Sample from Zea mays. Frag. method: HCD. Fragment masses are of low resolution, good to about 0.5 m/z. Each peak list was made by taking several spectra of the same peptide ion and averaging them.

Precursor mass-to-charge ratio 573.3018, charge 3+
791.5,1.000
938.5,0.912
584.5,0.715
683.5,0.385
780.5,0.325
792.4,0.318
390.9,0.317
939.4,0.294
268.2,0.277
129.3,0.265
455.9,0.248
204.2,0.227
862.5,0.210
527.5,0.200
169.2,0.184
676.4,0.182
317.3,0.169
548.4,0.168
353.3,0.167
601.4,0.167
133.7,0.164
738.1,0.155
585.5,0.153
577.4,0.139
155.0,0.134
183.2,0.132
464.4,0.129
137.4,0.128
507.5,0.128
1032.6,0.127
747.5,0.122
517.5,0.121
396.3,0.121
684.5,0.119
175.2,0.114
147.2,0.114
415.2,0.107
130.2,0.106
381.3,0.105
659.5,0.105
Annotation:
- 147.2: y1
- 204.2: y2
- 317.3: y3
- 390.9: y8^2+
- 396.3: b6^2+
- 464.4: y9^2+
- 527.5: y5
- 577.4: y11-H2O^2+
- 584.5: y6
- 585.5: y6 iso1
- 676.4: b5
- 683.5: y7
- 684.5: y7 iso1
- 738.1: y13^2+
- 780.5: y8
- 791.5: b6
- 792.4: b6 iso1
- 938.5: b7
- 939.4: b7 iso1
Peptide: DQFREDFPVGPLIGK
Confidence in the match: 99%
Modified residues: none; Intensity explained: 65%